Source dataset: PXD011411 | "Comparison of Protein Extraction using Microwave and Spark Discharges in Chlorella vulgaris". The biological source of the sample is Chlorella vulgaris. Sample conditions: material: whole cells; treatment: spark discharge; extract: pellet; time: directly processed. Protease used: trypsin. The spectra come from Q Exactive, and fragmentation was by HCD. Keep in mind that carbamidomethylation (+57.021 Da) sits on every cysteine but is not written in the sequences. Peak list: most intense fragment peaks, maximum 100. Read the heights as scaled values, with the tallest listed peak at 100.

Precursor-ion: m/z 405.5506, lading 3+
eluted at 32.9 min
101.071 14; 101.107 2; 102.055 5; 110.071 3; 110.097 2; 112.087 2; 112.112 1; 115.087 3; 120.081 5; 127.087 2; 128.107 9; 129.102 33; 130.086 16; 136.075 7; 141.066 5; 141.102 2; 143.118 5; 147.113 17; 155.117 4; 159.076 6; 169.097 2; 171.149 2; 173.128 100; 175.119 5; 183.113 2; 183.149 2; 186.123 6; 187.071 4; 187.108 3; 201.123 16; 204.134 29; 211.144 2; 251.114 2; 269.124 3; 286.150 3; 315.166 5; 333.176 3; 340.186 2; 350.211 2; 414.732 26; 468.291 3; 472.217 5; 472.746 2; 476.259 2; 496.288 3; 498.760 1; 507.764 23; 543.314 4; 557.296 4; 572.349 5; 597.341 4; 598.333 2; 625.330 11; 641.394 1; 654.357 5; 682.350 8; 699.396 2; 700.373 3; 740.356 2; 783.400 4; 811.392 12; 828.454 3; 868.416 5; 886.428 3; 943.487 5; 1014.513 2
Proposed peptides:
* TVADERPLEGK | 99%
Matched intensity: 69%
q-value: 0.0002
Organism: Chlorella vulgaris
Measured neutral mass: 1213.630 Da
Order not shown by the fragments: P7-L8
Identified fragments: 173.128 -> a2, 129.102 -> y1-18, 204.134 -> y2, 414.732 -> y7^2, 507.764 -> y9^2, 147.113 -> y1, 130.086 -> y1-17, 201.123 -> b2, 186.123 -> y2-18, 159.076 -> int(AD-28), 315.166 -> y3-18, 102.055 -> imm. E, 943.487 -> y8, 472.217 -> int(ADER), 543.314 -> y5, 187.071 -> int(AD), 557.296 -> y10^2, 286.150 -> int(ER), 496.288 -> int(ERPL), 187.108 -> y2-17, 333.176 -> y3, 828.454 -> y7, 183.149 -> int(PL-28), 211.144 -> int(PL), 183.113 -> b2-18, 112.087 -> imm. R-17, 350.211 -> y6^2, 340.186 -> int(PLE), 1014.513 -> y9, 101.107 -> imm. K, 498.760 -> y9-18^2